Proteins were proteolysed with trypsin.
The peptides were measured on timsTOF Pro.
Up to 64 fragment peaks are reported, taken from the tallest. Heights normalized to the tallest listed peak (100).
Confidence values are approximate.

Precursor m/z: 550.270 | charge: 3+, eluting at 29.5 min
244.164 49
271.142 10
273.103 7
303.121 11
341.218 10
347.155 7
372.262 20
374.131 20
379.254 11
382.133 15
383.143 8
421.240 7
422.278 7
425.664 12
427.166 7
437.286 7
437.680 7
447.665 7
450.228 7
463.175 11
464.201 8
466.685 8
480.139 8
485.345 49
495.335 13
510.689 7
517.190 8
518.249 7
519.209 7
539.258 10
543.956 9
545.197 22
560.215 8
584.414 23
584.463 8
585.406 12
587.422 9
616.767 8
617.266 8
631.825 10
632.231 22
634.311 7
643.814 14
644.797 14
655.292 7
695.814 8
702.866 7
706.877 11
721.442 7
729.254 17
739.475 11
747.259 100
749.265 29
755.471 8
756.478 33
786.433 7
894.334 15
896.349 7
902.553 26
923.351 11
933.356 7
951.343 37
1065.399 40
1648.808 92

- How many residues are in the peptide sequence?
  14 residues.

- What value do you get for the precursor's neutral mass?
  The expression (m/z − 1.00728) × 3 evaluates to 1647.788 Da.

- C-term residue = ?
  Lysine [K].

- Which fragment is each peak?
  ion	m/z
y2	244.16
int(GNV)	271.14
b4++	273.10
y6-NH3++	341.22
y3	372.26
b6++	374.13
b3	382.13
b7++	447.67
y4	485.35
b4	545.20
y5	584.41
b5	632.23
y12++	702.87
b6-H2O	729.25
b6	747.26
y7	755.47
b7	894.33
y8	902.55
a8	923.35
b8-H2O	933.36
b8	951.34
b9	1065.40

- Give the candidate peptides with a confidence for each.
  1. DEHYSDFGNVLKPK (very strong, 99%)